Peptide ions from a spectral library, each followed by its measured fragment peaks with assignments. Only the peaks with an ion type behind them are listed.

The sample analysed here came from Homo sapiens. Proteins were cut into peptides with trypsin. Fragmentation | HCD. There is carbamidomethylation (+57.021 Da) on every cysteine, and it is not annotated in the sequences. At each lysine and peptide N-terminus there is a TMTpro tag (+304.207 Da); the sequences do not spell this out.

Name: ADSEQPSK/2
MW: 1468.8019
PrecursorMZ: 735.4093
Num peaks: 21
305.216 15 intact tag
348.257 6 a1
376.253 19 b1
451.322 18 y1
491.280 35 b2
538.353 8 y2
578.312 13 b3
635.406 100 y3
679.360 11 a4
689.345 4 b4-H2O
707.354 38 b4
726.403 5 precursor-H2O++
745.455 6 y4-H2O
746.438 14 y4-NH3
763.464 10 y4
807.417 19 a5
835.412 71 b5
892.506 5 y5
979.537 16 y6
1019.494 6 b7
1094.565 9 y7
Confidence in the match: 99%

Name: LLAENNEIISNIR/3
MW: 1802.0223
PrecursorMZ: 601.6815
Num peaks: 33
158.092 7 y1-NH3
175.119 31 y1
184.071 6 int SN-H2O
201.086 7 int AE
202.082 11 int SN
226.082 16 int EN-H2O
229.093 8 int NN
244.092 11 int EN
271.176 10 y2-NH3
288.202 7 y2
305.215 8 intact tag
315.166 10 int ISN
358.135 6 int ENN
385.218 7 y3-NH3
390.304 17 a1
402.246 8 y3
418.299 76 b1
472.256 7 y4-NH3
489.276 60 y4
503.388 6 a2
531.382 100 b2
584.350 9 y5-H2O
585.336 7 y5-NH3
715.443 53 y6
731.461 46 b4
844.485 14 y7
845.497 33 b5
942.514 7 b6-NH3
958.530 7 y8
959.537 12 b6
1072.569 6 y9
1088.592 6 b7
1089.589 7 b7 13C
Confidence in the match: 99%

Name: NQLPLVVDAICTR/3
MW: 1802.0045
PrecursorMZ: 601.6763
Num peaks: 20
175.119 15 y1
183.149 24 int LP-CO
211.144 25 int LP
305.215 20 intact tag
310.212 10 int PLV
419.170 8 y3-NH3
419.258 29 b1
436.197 8 y3
519.319 16 a2
547.316 100 b2
549.279 9 y4
620.316 40 y5
632.407 10 a3
660.400 59 b3
735.342 32 y6
834.411 35 y7
870.538 14 b5
933.479 25 y8
1046.563 9 y9
1143.615 28 y10
Confidence in the match: 99%